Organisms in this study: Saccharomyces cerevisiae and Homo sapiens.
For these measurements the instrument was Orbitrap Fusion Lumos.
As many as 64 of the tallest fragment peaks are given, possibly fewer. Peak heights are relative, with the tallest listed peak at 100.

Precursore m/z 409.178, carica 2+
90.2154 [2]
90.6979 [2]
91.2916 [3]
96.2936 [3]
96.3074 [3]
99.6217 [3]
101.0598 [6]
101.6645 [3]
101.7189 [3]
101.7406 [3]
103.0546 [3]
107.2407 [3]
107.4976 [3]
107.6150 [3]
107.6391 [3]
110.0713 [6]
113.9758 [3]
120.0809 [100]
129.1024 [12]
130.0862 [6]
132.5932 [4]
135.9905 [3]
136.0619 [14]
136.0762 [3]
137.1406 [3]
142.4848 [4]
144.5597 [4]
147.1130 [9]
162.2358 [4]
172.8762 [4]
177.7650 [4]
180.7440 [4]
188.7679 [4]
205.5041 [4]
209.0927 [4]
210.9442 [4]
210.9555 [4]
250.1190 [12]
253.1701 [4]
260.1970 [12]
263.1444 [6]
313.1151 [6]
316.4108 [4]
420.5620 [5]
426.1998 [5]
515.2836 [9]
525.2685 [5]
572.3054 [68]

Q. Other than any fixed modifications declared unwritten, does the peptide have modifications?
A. Yes, the peptide is modified: phosphorylation on S3.

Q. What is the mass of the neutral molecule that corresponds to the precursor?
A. The expression (m/z − 1.00728) × 2 evaluates to 816.341 Da.

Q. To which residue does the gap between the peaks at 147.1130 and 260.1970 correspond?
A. Delta = 113.0840; match: leucine or isoleucine (L/I) (residue mass 113.0841).

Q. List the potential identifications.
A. FGS[+79.9663]GELK
Chance of being right: 99%
Close rivals: nothing close

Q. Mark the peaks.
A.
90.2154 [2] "?"
90.6979 [2] "?"
91.2916 [3] "?"
96.2936 [3] "?"
96.3074 [3] "?"
99.6217 [3] "?"
101.0598 [6] "?"
101.6645 [3] "?"
101.7189 [3] "?"
101.7406 [3] "?"
103.0546 [3] "?"
107.2407 [3] "?"
107.4976 [3] "?"
107.6150 [3] "?"
107.6391 [3] "?"
110.0713 [6] "?"
113.9758 [3] "?"
120.0809 [100] "immonium F"
129.1024 [12] "y1-H2O"
130.0862 [6] "y1-NH3"
132.5932 [4] "?"
135.9905 [3] "?"
136.0619 [14] "?"
136.0762 [3] "?"
137.1406 [3] "?"
142.4848 [4] "?"
144.5597 [4] "?"
147.1130 [9] "y1"
162.2358 [4] "?"
172.8762 [4] "?"
177.7650 [4] "?"
180.7440 [4] "?"
188.7679 [4] "?"
205.5041 [4] "?"
209.0927 [4] "?"
210.9442 [4] "?"
210.9555 [4] "?"
250.1190 [12] "?"
253.1701 [4] "?"
260.1970 [12] "y2"
263.1444 [6] "?"
313.1151 [6] "?"
316.4108 [4] "?"
420.5620 [5] "?"
426.1998 [5] "?"
515.2836 [9] "y5-H3PO4"
525.2685 [5] "?"
572.3054 [68] "y6-H3PO4"

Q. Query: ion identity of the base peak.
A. At m/z 120.0809 the ion is immonium F, which denotes the immonium ion of phenylalanine.

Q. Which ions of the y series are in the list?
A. y1 and y2.

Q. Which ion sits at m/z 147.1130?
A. m/z: 147.1130 | Ion: y1 | Description: the last residue (K), charge 1+